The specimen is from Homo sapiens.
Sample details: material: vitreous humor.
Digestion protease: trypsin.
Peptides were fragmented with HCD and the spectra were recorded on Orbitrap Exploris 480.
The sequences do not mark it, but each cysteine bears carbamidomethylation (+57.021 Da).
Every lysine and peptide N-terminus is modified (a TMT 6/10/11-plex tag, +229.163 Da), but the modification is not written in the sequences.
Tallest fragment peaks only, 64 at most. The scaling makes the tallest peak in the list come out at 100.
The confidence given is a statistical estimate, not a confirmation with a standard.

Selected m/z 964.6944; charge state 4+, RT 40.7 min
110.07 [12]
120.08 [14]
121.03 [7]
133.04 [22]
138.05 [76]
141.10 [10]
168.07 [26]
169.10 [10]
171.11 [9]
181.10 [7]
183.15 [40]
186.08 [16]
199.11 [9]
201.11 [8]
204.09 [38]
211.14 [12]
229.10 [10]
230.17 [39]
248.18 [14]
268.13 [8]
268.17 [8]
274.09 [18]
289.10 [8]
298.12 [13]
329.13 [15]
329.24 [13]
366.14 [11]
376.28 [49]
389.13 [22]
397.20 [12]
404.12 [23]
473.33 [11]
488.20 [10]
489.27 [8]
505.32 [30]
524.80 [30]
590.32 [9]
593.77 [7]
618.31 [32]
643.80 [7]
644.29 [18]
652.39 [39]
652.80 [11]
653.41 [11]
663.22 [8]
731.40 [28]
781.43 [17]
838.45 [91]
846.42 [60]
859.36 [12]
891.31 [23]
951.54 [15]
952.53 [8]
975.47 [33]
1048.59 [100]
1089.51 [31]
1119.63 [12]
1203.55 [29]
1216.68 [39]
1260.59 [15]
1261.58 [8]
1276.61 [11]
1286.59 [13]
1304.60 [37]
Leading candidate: VCELDENNTPMCVCQDPTSCPAPIGEFEK
Assignment confidence: 99%
Modifications: only the fixed ones | Chemical formula: C155[13C]8H257N39[15N]2O56S5 | Precursor mass error: +3.9 ppm | Explained intensity: 71% | From protein: SPARC (SPARC, P09486) | Protein positions: 82-110 | Species: Homo sapiens | Order not fixed by the main ion series: P10-C20
Fragment assignments:
* 376.28 = y1
* 505.32 = y2
* 652.39 = y3
* 781.43 = y4
* 838.45 = y5
* 951.54 = y6
* 1048.59 = y7
* 524.80 = y7 2+
* 1119.63 = y8
* 1216.68 = y9
* 329.24 = b1
* 489.27 = b2
* 618.31 = b3
* 731.40 = b4
* 846.42 = b5
* 975.47 = b6
* 1089.51 = b7
* 1203.55 = b8
* 1304.60 = b9
* 1286.59 = b9-H2O
* 590.32 = a3
* 1276.61 = a9
* 141.10 = int. PA-CO
* 169.10 = int. PA
* 171.11 = int. IG
* 181.10 = int. TP-H2O
* 183.15 = int. PI-CO
* 199.11 = int. TP
* 211.14 = int. PI
* 268.17 = int. PIG
* 289.10 = int. CQ
* 329.13 = int. CPA
* 389.13 = int. PMC
* 404.12 = int. CQD
* 488.20 = int. PMCV
* 120.08 = immonium F
* 133.04 = immonium C(cam)
* 230.17 = cleaved tag